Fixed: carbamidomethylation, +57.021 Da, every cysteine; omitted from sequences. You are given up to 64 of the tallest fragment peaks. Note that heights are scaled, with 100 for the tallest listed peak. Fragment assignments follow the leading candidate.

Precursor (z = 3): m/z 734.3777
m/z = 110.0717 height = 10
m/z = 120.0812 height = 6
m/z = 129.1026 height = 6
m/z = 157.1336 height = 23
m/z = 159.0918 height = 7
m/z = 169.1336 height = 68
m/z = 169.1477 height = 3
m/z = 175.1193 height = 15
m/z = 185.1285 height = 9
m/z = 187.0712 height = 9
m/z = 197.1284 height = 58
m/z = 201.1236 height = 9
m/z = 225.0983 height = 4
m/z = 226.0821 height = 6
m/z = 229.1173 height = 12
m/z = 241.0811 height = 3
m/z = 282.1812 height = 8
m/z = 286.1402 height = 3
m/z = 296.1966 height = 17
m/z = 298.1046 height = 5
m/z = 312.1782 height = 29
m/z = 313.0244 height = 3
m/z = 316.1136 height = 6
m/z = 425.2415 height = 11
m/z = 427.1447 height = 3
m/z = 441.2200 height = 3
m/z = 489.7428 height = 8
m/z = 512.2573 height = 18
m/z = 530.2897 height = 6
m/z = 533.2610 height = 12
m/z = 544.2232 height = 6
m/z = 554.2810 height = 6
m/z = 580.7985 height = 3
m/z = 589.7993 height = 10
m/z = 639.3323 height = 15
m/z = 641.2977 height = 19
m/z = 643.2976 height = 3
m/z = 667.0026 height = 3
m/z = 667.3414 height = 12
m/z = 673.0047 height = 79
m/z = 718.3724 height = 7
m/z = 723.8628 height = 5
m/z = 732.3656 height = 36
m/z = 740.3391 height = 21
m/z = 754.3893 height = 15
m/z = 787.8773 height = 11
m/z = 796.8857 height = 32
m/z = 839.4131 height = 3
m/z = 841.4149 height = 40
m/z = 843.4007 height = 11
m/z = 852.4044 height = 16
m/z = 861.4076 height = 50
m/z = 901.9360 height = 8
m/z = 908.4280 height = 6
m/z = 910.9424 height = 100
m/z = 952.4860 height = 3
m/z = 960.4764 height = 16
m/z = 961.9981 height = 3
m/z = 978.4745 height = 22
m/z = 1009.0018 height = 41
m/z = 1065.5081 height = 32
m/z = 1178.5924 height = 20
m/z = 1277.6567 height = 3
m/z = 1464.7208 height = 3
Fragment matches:
175.12: y1 +R
312.18: y2 +H
441.22: y3 +E
512.26: y4 +A
641.30: y5 +E
754.39: y6 +L
841.41: y7 +S
978.47: y8 +H
489.74: y8^2
1065.51: y9 +S
533.26: y9^2
1178.59: y10 +L
589.80: y10^2
1277.66: y11 +V
639.33: y11^2
732.37: y13^2 +GE
796.89: y14^2 +E
861.41: y15^2 +E
910.94: y16^2 +V
960.48: y17^2 +V
1009.00: y18^2 +P
673.00: y18^3
185.13: b2 +AL
282.18: b3 +P
580.80: y10-H2O^2
787.88: y14-H2O^2
852.40: y15-H2O^2
901.94: y16-H2O^2
157.13: a2
169.13: int PV-CO
187.07: int EG
197.13: int PV
201.12: int LS
225.10: int SH
229.12: int VE
286.14: int GEV
296.20: int PVV
298.10: int EEG-H2O
316.11: int EEG
425.24: int PVVE
554.28: int PVVEE
110.07: imm(H)
Suggested sequence: ALPVVEEGEVLSHSLEAEHR
Conf.: 99%
Elemental formula: C95H153N27O33
Precursor error: -0.5 ppm
Explained intensity: 87%
Bonds covered: 17 of 19
From protein: Vasculin-like protein 1 (GPBP1L1, Q9HC44)
Location: 371-390
Neutral mass: 2200.111 Da
Order taken from the database: A1-L2, G8-E9

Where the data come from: The sample was sourced from Homo sapiens. Fragmentation was carried out by HCD.